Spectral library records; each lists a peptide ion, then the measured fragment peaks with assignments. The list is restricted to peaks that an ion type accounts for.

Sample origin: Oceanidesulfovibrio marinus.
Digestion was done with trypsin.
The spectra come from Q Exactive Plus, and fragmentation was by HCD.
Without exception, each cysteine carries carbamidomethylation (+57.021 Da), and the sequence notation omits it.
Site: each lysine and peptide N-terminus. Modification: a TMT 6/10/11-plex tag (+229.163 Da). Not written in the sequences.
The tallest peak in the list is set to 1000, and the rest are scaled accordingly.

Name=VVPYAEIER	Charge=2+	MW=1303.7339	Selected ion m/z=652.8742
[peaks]
102.055; 90 [imm(E)]
112.087; 51 [imm(R-NH3)]
157.108; 35 [y1-H2O+]
158.092; 85 [y1-NH3+]
175.119; 1000 [y1+]
201.087; 41 [int. AE]
215.138; 22 [int. EI-CO]
230.170; 607 [cleaved tag]
243.133; 59 [int. EI]
261.122; 24 [int. PY]
287.134; 124 [y2-NH3+]
301.243; 372 [a1+]
304.161; 42 [y2+]
329.238; 944 [b1+]
332.159; 32 [int. PYA]
400.218; 61 [y3-NH3+]
400.311; 137 [a2+]
417.245; 293 [y3+]
428.306; 896 [b2+]
439.224; 29 [y7++]
461.202; 73 [int. PYAE]
546.288; 30 [y4+]
574.283; 28 [int. PYAEI]
617.322; 36 [y5+]
643.867; 46 [precursor-H2O++]
660.424; 21 [a4+]
688.421; 135 [b4+]
703.331; 24 [int. PYAEIE]
731.460; 21 [a5+]
759.459; 135 [b5+]
780.386; 31 [y6+]
860.414; 36 [y7-NH3+]
860.506; 32 [a6+]
877.440; 717 [y7+]
888.501; 378 [b6+]
976.508; 375 [y8+]
1001.583; 80 [b7+]
1130.623; 126 [b8+]
Chance of being right: 0.99

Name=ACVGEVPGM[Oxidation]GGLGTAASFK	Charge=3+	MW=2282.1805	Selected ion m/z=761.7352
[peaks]
155.081; 45 [int. PG]
159.076; 22 [int. GT]
187.071; 22 [int. GE]
205.064; 18 [int. GM[Oxidation]]
212.102; 35 [int. GTA-H2O]
230.113; 19 [int. GTA]
230.170; 87 [cleaved tag]
262.085; 18 [int. GM[Oxidation]G]
301.207; 24 [b1+]
302.116; 157 [int. PGM[Oxidation]]
359.137; 91 [int. PGM[Oxidation]G]
376.275; 267 [y1+]
416.159; 169 [int. PGM[Oxidation]GG]
446.758; 19 [y7-H2O++]
461.237; 33 [b2+]
523.343; 211 [y2+]
529.242; 76 [int. PGM[Oxidation]GGL]
560.306; 61 [b3+]
610.375; 372 [y3+]
617.328; 35 [b4+]
681.412; 382 [y4+]
687.882; 88 [y13-CH4SO++]
710.875; 73 [y13-H2O++]
718.373; 39 [a5+]
719.881; 110 [y13++]
746.369; 482 [b5+]
752.449; 209 [y5+]
817.442; 87 [a6+]
827.428; 42 [b6-H2O+]
845.437; 1000 [b6+]
853.496; 78 [y6+]
892.508; 63 [y7-H2O+]
910.518; 225 [y7+]
999.512; 36 [b8+]
1023.604; 20 [y8+]
1137.648; 30 [y10+]
1146.546; 36 [b9+]
1260.587; 34 [b11+]
1373.668; 19 [b12+]
Chance of being right: 0.99

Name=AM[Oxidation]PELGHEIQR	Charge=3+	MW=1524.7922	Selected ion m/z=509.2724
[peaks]
110.071; 736 [imm(H)]
112.087; 100 [imm(R-NH3)]
158.092; 104 [y1-NH3+]
175.119; 477 [y1+]
230.170; 475 [cleaved tag]
301.208; 107 [b1+]
303.176; 84 [y2+]
341.684; 438 [y5++]
370.195; 237 [y6++]
384.242; 157 [b2-CH4SO+]
416.261; 242 [y3+]
426.737; 159 [y7++]
448.242; 490 [b2+]
487.938; 1000 [precursor-CH4SO+++]
610.339; 310 [b4-CH4SO+]
674.336; 189 [b4+]
682.363; 192 [y5+]
739.383; 399 [y6+]
780.444; 139 [b6-CH4SO+]
844.446; 141 [b6+]
852.466; 138 [y7+]
Chance of being right: 0.99

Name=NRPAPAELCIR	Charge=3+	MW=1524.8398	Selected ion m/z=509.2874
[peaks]
112.087; 133 [imm(R-NH3)]
133.043; 322 [imm(C(cam))]
158.092; 226 [y1-NH3+]
175.119; 1000 [y1+]
230.170; 400 [cleaved tag]
250.660; 684 [b2++]
290.673; 357 [b3-NH3++]
334.705; 233 [b4++]
344.212; 126 [b1+]
374.716; 122 [b5-NH3++]
429.728; 295 [y7++]
483.274; 625 [b7++]
503.608; 125 [precursor-NH3+++]
539.815; 349 [b8++]
561.317; 329 [y4+]
619.830; 477 [b9++]
651.376; 261 [b4-NH3+]
690.360; 174 [y5+]
761.398; 255 [y6+]
858.451; 554 [y7+]
1026.538; 299 [y9+]
Chance of being right: 0.99

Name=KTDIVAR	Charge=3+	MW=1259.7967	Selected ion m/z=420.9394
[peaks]
112.087; 146 [imm(R-NH3)]
158.092; 221 [y1-NH3+]
175.119; 1000 [y1+]
229.129; 115 [y2-NH3+]
230.170; 686 [cleaved tag]
294.217; 78 [b1++]
402.254; 723 [b3++]
458.309; 283 [y4+]
458.796; 335 [b4++]
508.331; 337 [b5++]
543.850; 156 [b6++]
674.383; 84 [y6+]
Chance of being right: 0.98

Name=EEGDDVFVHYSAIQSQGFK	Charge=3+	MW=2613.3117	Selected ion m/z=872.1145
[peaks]
110.072; 1000 [imm(H)]
120.081; 276 [imm(F)]
136.076; 49 [imm(Y)]
230.170; 267 [cleaved tag]
237.135; 38 [int. VH]
273.133; 57 [int. HY-CO]
301.129; 105 [int. HY]
359.212; 52 [b1+]
376.275; 321 [y1+]
388.162; 44 [int. HYS]
488.255; 39 [b2+]
523.343; 99 [y2+]
580.365; 342 [y3+]
629.301; 607 [b9++]
660.303; 92 [b4+]
691.399; 59 [y4-NH3+]
708.423; 153 [y4+]
710.833; 306 [b10++]
745.343; 177 [b11-H2O++]
747.898; 137 [y11++]
754.349; 294 [b11++]
775.330; 224 [b5+]
780.862; 410 [b12-H2O++]
789.866; 275 [b12++]
795.456; 414 [y5+]
846.409; 128 [b13++]
866.104; 67 [precursor-H2O+++]
874.398; 262 [b6+]
905.507; 53 [y6-H2O+]
906.489; 115 [y6-NH3+]
910.441; 106 [b14++]
923.514; 388 [y6+]
1008.982; 36 [b16-H2O++]
1021.467; 370 [b7+]
1036.599; 193 [y7+]
1092.544; 35 [a8+]
1107.637; 153 [y8+]
1120.536; 629 [b8+]
1194.668; 281 [y9+]
1257.594; 44 [b9+]
1357.731; 199 [y10+]
1494.800; 46 [y11+]
Chance of being right: 0.99